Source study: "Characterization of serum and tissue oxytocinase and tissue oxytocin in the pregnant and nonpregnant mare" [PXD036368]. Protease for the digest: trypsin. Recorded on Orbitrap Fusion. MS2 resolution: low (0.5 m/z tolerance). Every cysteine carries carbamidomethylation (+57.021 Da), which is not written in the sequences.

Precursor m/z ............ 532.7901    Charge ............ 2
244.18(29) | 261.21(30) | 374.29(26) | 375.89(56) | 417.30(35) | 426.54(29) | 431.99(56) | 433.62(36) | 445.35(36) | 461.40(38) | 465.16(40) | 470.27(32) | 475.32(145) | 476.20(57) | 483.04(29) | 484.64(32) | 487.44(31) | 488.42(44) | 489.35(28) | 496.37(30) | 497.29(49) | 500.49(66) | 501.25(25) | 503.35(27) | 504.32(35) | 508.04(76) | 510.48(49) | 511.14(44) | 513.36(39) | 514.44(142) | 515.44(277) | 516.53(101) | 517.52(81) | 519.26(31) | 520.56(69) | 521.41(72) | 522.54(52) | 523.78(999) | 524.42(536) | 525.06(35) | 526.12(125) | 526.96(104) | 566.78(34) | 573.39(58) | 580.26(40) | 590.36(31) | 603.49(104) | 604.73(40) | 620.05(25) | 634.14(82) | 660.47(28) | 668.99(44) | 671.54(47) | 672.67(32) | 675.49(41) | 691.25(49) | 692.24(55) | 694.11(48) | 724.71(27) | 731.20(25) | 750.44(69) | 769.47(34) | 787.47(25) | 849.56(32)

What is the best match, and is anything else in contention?
1. QSVFQTINK | 0.99

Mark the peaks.
244.18: y2-NH3, 261.21: y2, 374.29: y3, 475.32: y4, 476.20: y4+i, 523.78: p-H2O^2, 590.36: b5, 603.49: y5, 691.25: b6, 750.44: y6, 787.47: b7-NH3, 849.56: y7

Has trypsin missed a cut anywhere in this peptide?
No missed cleavages.

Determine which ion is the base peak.
Assignment for m/z 523.78: p-H2O^2, i.e. the whole peptide after loss of water.